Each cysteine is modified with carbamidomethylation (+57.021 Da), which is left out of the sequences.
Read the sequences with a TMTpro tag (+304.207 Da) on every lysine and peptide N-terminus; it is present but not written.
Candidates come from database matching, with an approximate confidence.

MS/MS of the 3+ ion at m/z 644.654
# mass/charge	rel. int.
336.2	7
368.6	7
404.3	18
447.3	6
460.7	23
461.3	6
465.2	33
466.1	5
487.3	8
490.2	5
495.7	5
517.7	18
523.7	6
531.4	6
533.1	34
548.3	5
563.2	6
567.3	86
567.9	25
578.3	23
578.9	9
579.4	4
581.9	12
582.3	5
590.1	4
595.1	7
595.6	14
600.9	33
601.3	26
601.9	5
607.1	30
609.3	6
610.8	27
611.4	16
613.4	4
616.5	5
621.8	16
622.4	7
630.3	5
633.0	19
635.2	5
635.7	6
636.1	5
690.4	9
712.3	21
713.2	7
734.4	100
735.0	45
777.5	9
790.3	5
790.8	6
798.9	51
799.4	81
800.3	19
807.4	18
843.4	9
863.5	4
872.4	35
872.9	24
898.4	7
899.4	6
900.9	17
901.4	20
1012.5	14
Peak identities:
567.3: b8^2
799.4: y7
798.9: b12^2
872.4: b13^2
610.8: b9^2
712.3: y6
901.4: b14^2
800.3: y7 iso1
517.7: b7^2
807.4: b5
1012.5: y9
713.2: y6 iso1
336.2: y3
898.4: y8
First choice: EACAALNVSPQEFGL with a sodium ion in place of a proton (+21.982 Da); the site is not settled
ID confidence: tentative, 40%
Measured neutral mass: 1930.940 Da

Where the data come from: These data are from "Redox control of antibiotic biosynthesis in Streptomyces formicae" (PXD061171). Species of origin: Streptomyces formicae. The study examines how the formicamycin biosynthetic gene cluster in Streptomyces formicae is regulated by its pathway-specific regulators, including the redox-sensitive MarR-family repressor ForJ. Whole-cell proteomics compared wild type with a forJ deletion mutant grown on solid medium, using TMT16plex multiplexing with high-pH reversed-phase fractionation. Sample details: material: whole-cell biomass; medium: SFM agar; time: 5 days growth. For digestion, trypsin was used. Note that the data were acquired on Orbitrap Eclipse with CID fragmentation. Fragment masses are of low resolution, good to about 0.5 m/z.